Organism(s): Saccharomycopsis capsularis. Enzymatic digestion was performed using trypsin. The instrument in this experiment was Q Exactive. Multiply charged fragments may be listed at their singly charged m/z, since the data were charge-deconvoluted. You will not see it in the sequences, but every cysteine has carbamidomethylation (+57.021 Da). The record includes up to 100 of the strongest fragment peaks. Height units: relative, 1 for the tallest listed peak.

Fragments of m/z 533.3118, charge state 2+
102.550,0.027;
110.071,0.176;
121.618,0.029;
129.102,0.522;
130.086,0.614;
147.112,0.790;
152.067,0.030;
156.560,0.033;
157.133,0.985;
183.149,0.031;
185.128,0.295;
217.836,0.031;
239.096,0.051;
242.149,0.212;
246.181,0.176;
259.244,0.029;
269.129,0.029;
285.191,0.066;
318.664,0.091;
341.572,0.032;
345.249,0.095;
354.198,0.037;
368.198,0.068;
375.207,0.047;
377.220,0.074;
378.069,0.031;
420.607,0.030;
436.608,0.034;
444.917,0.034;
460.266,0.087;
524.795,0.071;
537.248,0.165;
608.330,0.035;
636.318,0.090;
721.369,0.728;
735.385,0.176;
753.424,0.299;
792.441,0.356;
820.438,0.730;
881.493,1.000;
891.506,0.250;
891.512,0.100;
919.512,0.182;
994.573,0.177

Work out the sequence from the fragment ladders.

Given a precursor m/z of 533.3118 and a charge of 2+, the neutral mass equals 1064.609 Da.

Stepping through the y ions from the C-terminus, beginning from water plus a proton (19.018):
y1 147.112: +128.094 = K
y2 246.181: +99.069 = V
y3 345.249: +99.068 = V
y 881.493: +536.244 = unidentified residues
y 994.573: +113.080 = L/I
Going from the last y ion to the whole peptide (MH+): 71.04 = A

b series, read from the N-terminus, starting from a proton (1.007):
b2 185.128: +184.121 = a gap (could be A + L/I, in either order)
b3 242.149: +57.021 = G
b 721.369: +479.220 = unidentified residues
b 820.438: +99.069 = V
b 919.512: +99.074 = V
The gap from the last b ion to the whole peptide (MH+, less water) is 128.09, which corresponds to K

What the steps support is ALG{479.220}VVK; they leave the rest open. Read L as L or I.

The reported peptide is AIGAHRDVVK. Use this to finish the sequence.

AHRD weighs 479.224, for the gap of 479.220.
The peptide's calculated mass is 1064.609 Da.

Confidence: 0.99
Matched peaks: 147.112 y1 | 246.181 y2 | 345.249 y3 | 377.220 y6^2+ | 881.493 y8 | 994.573 y9 | 185.128 b2 | 242.149 b3 | 721.369 b7 | 820.438 b8 | 919.512 b9 | 129.102 y1-H2O | 130.086 y1-NH3 | 157.133 a2 | 792.441 a8 | 891.512 a9 | 524.795 p-NH3^2+ | 110.071 imm H